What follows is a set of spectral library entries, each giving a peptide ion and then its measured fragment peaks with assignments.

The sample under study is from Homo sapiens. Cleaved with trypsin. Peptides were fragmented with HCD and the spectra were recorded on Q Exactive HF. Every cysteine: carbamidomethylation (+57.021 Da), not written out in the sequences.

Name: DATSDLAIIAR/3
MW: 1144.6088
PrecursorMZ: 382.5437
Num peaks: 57
86.097 100 Imm-L/I
88.040 4 a1
91.904 3
99.056 1
112.087 3 Imm-R-NH3
113.071 1
114.067 4
115.087 3
116.071 7
141.066 5
143.082 1
157.133 10 int. LA-CO
158.093 6 y1-NH3
159.076 24 a2
161.092 4 int. TS-CO
171.076 4 int. TS-H2O
173.092 3 int. AT
175.119 34 y1
180.123 1 y3²⁺
185.056 1 int. SD-H2O
185.129 6 int. LA
186.123 1
187.071 13 b2
189.087 3 int. TS
199.180 8 int. II-CO
201.123 3
203.066 3 int. SD
227.175 3 int. II
229.131 11 y2-NH3
242.114 3
246.156 24 y2
246.180 1
270.108 4 b3-H2O
286.103 11 int. TSD-H2O
288.118 7 b3
298.213 1 int. LAI
300.156 4 int. DLA
304.113 9 int. TSD
314.133 1
316.150 2 int. SDL
339.129 3
342.213 5 y3-NH3
357.140 5 b4-H2O
359.240 55 y3
375.150 1 b4
385.135 1
426.162 1
452.215 1
454.156 5
472.171 8 b5-H2O
472.324 36 y4
490.175 3 b5
543.361 18 y5
567.239 1
585.250 3 b6-H2O
656.445 4 y6
771.466 4 y7
Probability correct: 99%

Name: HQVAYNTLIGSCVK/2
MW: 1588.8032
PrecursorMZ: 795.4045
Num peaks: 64
110.072 55 Imm-H
129.102 38 y1-H2O
130.086 13 y1-NH3
141.102 22
147.113 20 y1
155.093 30
175.119 15
187.144 44
204.134 19
215.139 20
249.098 23 b2-NH3
260.198 12
266.125 53 b2
270.123 21
278.125 34
287.150 20
297.134 15
298.118 29
300.155 15
347.182 20 b3-H2O
365.192 18 b3
381.212 16
426.180 12
427.159 23
429.199 15
436.230 16 b4
444.185 14
518.296 17
550.264 42 y5
583.605 12
614.352 28
623.070 15
656.367 12
657.377 14
658.186 12
663.352 27 y6
669.590 15
673.042 16
686.896 13
688.354 17
689.173 12
701.604 15
711.073 13
713.492 20
716.966 13
720.844 21
742.448 19
743.361 13
745.402 22
747.396 20
776.429 14 y7
777.892 14
778.399 14
786.411 19 precursor-H2O²⁺
818.437 21
871.495 13
929.465 14
933.514 100
1047.542 29
1061.619 17
1154.579 17 y10
1208.564 21
1225.621 27 y11
1324.694 33 y12
Probability correct: 90%

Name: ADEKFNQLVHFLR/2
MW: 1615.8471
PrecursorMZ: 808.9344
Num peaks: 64
113.072 11
120.081 37 Imm-F
129.102 80
131.082 6
136.076 23
143.118 57
171.112 22
175.119 46 y1
185.165 5
187.071 19 b2
200.139 5
201.087 5
228.134 5
240.134 47 int. EK-H2O
258.145 14 int. EK
283.143 6
285.134 6 int. HF
288.203 15 y2
304.162 19
316.114 5 b3
350.135 10
405.211 10 int. EKF
435.272 32 y3
438.237 6
444.209 5 b4
572.330 80 y4
573.256 17
587.331 5 y9²⁺
591.276 23 b5
600.352 6
633.321 14
651.382 21 y10²⁺
671.400 41 y5
691.347 6
706.890 15 y11-H2O²⁺
710.337 12
713.428 16
715.897 18 y11²⁺
741.384 6
784.371 9
784.482 30 y6
799.923 10 precursor-H2O²⁺
800.420 27 precursor-NH3²⁺
833.375 5 b7
845.397 52
912.544 35 y7
989.493 10
1009.571 5
1010.572 6
1026.586 96 y8
1028.567 10
1031.499 12
1060.536 20
1127.566 18
1156.628 9 y9-NH3
1157.614 8
1171.563 6
1173.651 100 y9
1188.583 13
1256.620 12
1257.608 11
1381.698 23
1382.697 26
1419.672 10
Probability correct: 99%

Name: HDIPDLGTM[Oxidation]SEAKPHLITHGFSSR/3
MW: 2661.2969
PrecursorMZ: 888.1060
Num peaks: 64
235.083 9 b2-H2O
235.119 10 int. PH
253.093 100 b2
338.182 5 a3
348.167 73 b3-H2O
366.177 64 b3
391.234 5
550.333 22
553.273 16 y5
577.804 7 y10²⁺
578.244 8
626.334 21 y11²⁺
659.357 12
660.362 21
661.887 9
690.328 16 y6
725.900 6 y13²⁺
728.786 5
765.061 7
771.874 6
787.713 5
791.381 32 y7
792.374 11
793.387 5
802.710 5
807.023 5
823.064 5
836.357 14
837.402 6
846.423 5
851.760 7
852.089 16
852.423 46
853.438 6
861.104 5
866.771 13 precursor-CH4SO³⁺
882.437 7 precursor-NH3³⁺
904.464 31 y8
954.490 8 y18-CH4SO²⁺
982.471 9
986.494 7 y18²⁺
1011.029 14 y19-CH4SO²⁺
1017.547 23 y9
1043.034 14 y19²⁺
1046.489 6
1069.049 5
1101.044 6
1108.570 5
1117.072 63 y21-CH4SO²⁺
1140.069 7 y21-H2O²⁺
1149.072 52 y21²⁺
1149.572 80 y21²⁺ isotope
1154.607 11 y10
1173.620 14 y22-CH4SO²⁺
1205.618 7 y22²⁺
1216.621 8
1219.575 5
1231.120 7 y23-CH4SO²⁺
1234.634 6 y11-NH3
1251.659 92 y11
1263.135 5 y23²⁺
1283.559 5 b12
1379.743 7 y12
1450.792 7 y13
Probability correct: 99%

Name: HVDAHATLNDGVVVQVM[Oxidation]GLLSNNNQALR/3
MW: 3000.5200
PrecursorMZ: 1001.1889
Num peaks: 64
227.102 8
228.134 16 int. LN
301.114 15
483.221 14
537.751 8 b10²⁺
566.263 100 b11²⁺
577.333 16
601.801 45
615.797 79 b12²⁺
631.293 17 b6
656.819 13 b13-NH3²⁺
665.332 61 b13²⁺
714.871 27 b14²⁺
715.373 35 b14²⁺ isotope
740.392 19
741.384 9
778.894 33 b15²⁺
801.419 16
828.419 17 b16²⁺
829.427 39 y7
845.418 20 b8
846.408 16
868.138 17
877.005 27
887.462 40
899.426 8 y8-NH3
900.446 16
916.460 92 y8
933.550 10
938.474 16
959.470 16 b9
984.063 20
1003.490 56
1029.544 59 y9
1074.502 14 b10
1084.639 14
1105.535 15
1115.565 14
1116.581 19
1131.528 14 b11
1142.632 14 y10
1166.595 15
1172.591 48
1173.601 57
1199.649 60 y11
1230.586 45 b12
1282.688 36 y12-CH4SO
1283.668 32
1291.215 15
1301.625 34
1302.634 40
1329.658 44 b13
1346.672 29 y12
1348.666 19 b26-H2O²⁺
1381.738 17
1382.758 9
1428.715 27 b14
1429.706 28
1445.755 21 y13
1449.702 16
1465.719 18
1466.695 9
1556.779 20 b15
1573.821 8 y14
Probability correct: 90%